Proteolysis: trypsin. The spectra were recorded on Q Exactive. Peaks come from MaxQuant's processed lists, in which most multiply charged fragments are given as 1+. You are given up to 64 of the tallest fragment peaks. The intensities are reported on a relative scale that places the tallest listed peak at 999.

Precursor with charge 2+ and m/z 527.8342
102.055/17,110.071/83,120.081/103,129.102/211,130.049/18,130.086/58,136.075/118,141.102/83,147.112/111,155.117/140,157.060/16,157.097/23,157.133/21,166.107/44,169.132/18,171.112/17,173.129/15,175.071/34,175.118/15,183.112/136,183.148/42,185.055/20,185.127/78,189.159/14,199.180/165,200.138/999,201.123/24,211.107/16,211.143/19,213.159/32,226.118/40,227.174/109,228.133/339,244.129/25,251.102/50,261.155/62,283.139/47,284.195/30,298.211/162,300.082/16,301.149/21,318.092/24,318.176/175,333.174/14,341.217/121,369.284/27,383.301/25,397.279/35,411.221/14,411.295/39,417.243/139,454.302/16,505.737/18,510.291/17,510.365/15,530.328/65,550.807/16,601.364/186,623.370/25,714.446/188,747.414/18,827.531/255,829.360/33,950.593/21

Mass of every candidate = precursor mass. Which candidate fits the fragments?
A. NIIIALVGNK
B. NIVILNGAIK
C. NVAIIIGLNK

A

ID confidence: 99%
Assigned peaks: y1-H2O = 129.102 | y1-NH3 = 130.086 | y1 = 147.112 | VG internal = 157.097 | IA-CO internal = 157.133 | IA internal = 185.127 | II-CO internal = 199.180 | a2 = 200.138 | b2-NH3 = 211.107 | LV internal = 213.159 | II internal = 227.174 | b2 = 228.133 | y2-NH3 = 244.129 | y2 = 261.155 | ALV internal = 284.195 | IIA internal = 298.211 | y3-NH3 = 301.149 | y3 = 318.176 | b3 = 341.217 | IALV internal = 397.279 | IIIA internal = 411.295 | y4 = 417.243 | b4 = 454.302 | y5 = 530.328 | y6 = 601.364 | y7 = 714.446 | y8 = 827.531